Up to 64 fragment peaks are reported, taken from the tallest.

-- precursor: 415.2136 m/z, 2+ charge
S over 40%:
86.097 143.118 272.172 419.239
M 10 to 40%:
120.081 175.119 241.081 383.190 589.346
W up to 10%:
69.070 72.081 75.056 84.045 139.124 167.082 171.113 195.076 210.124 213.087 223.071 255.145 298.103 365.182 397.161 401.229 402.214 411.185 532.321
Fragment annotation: a1 (84.045); immonium L/I (86.097); immonium F (120.081); int(GI-CO) (143.118); int(GI) (171.113); y1 (175.119); a2 (213.087); b2-H2O (223.071); b2 (241.081); y2-NH3 (255.145); y2 (272.172); b3 (298.103); a4 (383.190); y3-H2O (401.229); y3-NH3 (402.214); b4 (411.185); y3 (419.239); y4 (532.321); y5 (589.346)
Peptide: [-17.0265]-QEGIFPR, probability 99%
PTMs: cyclisation to pyroglutamate on the N-terminus; Chemical formula: C38H56N10O11; Calculated monoisotopic mass: 828.4130 Da; Precursor mass error: -0.4 ppm; Share of listed intensity explained: 92%; Bonds covered: 5 of 6; Taxon: Sordaria macrospora

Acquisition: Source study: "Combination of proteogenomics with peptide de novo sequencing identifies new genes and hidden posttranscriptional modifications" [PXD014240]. Taxonomy: Sordaria macrospora. Sample details: strain: R19027 (wild type); genotype: wild type; genome: PRJNA391581; material: mycelium; time: 7 days; medium: BMM liquid medium; method: trypsin digestion, pH 8. The peptides come from proteins digested with trypsin.